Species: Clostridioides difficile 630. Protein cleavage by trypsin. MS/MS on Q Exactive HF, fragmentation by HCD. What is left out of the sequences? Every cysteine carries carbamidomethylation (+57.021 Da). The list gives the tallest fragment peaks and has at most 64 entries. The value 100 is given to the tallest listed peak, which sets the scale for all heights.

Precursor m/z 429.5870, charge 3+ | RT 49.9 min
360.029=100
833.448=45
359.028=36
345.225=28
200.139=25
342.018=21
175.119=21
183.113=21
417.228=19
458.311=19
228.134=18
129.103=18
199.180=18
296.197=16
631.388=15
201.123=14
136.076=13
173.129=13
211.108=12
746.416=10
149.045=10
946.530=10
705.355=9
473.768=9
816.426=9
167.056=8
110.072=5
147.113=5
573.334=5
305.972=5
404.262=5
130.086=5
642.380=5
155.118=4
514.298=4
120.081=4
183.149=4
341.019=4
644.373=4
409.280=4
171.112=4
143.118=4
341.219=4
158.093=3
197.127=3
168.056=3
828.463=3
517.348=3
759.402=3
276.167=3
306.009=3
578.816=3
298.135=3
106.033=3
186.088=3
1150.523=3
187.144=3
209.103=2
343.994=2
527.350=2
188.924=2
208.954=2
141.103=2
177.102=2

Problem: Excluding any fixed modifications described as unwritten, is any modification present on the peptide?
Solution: The answer is no.

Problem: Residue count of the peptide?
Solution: 11 residues.

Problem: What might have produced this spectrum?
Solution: LNLISDNLTRK
Confidence: near certain

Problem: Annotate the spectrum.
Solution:
m/z 129.103: y1-18
m/z 130.086: y1-17
m/z 147.113: y1
m/z 200.139: a2
m/z 211.108: b2-17
m/z 228.134: b2
m/z 341.219: b3
m/z 404.262: y3
m/z 417.228: y7(2+)
m/z 473.768: y8(2+)
m/z 517.348: y4
m/z 578.816: y10-17(2+)
m/z 631.388: y5
m/z 746.416: y6
m/z 816.426: y7-17
m/z 833.448: y7
m/z 946.530: y8